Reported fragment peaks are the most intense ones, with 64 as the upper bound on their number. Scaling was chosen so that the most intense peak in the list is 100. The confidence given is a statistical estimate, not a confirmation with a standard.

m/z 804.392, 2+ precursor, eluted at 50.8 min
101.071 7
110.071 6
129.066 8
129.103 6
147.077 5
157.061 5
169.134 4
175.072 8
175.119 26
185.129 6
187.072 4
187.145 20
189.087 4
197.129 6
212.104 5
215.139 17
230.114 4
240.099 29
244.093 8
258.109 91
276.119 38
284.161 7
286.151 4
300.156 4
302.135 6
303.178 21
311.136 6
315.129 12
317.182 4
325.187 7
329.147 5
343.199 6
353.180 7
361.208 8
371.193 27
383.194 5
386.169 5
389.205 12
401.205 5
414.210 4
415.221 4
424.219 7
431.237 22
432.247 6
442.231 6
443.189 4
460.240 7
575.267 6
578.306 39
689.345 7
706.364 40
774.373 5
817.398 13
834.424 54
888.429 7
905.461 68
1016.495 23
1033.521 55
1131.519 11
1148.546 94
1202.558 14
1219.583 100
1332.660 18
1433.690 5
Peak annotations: 175.119 y1, 303.178 y2, 431.237 y3, 578.306 y4, 706.364 y5, 834.424 y6, 905.461 y7, 1033.521 y8, 1148.546 y9, 1219.583 y10, 1332.660 y11, 175.072 b2, 276.119 b3, 389.205 b4, 460.240 b5, 575.267 b6, 286.151 y2-NH3, 414.210 y3-NH3, 817.398 y6-NH3, 888.429 y7-NH3, 1016.495 y8-NH3, 1131.519 y9-NH3, 1202.558 y10-NH3, 157.061 b2-H2O, 258.109 b3-H2O, 371.193 b4-H2O, 442.231 b5-H2O, 147.077 a2, 361.208 a4, 432.247 a5, 185.129 int(LA), 187.072 int(AD), 187.145 int(TL-CO), 189.087 int(ST), 197.129 int(TL-H2O), 215.139 int(TL), 244.093 int(DQ), 300.156 int(LAD), 315.129 int(ADQ), 386.169 int(ADQA), 401.205 int(TLAD), 443.189 int(DQAQ), 101.071 Imm-Q
Interpretation: SSTLADQAQQFQQR, very high, 99%
Modifications: none
Share of listed intensity explained: 87%
Bonds covered: 12 of 13
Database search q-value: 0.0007
Neutral mass: 1606.769 Da

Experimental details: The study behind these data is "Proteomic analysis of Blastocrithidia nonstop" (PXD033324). Proteomic analysis of the trypanosomatid Blastocrithidia nonstop (strain p57), which uses an unusual genetic code, was carried out to confirm that in-frame stop codons are translated. there are no comparison groups. The sample: organism: Blastocrithidia nonstop; strain: p57; material: cells; extract: tryptic peptides (FASP). Digestion enzyme: trypsin. Fragmentation by HCD; spectra measured on LTQ Orbitrap Elite.